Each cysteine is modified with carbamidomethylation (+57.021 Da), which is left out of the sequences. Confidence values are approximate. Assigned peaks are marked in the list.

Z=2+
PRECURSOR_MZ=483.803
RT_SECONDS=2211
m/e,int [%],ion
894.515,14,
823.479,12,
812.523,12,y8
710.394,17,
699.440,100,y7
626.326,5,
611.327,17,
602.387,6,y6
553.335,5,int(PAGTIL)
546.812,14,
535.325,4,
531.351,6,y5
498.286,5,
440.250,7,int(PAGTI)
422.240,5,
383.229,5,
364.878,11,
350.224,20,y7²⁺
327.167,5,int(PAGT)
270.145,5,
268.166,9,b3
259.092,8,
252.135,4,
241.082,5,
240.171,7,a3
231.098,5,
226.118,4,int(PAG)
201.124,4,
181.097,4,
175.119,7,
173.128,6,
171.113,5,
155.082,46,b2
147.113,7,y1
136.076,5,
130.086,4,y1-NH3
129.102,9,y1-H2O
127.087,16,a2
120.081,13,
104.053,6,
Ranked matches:
  GPLPAGTILK - 99%
Modifications: none; Formula: C45H79N11O12; Calculated mass: 965.5910 Da; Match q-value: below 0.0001; Source protein: Host cell factor 1 (HCFC1, P51610); Position in protein: 714-723; Organism: Homo sapiens; Observed mass: 965.591 Da; Stretches of unproven order: G1-P2, G6-L9

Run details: The sample analysed here came from Homo sapiens. Conditions of this sample: strain: JVM2; material: nuclear protein extract; genotype: BioID2-SOX11 fusion; treatment: doxycycline 0.1 ug/mL and biotin 50 uM; time: 24 h; extract: streptavidin pull-down of biotinylated proteins. Digestion: trypsin. The measurements used Orbitrap Fusion Lumos as the mass spectrometer and HCD for fragmentation.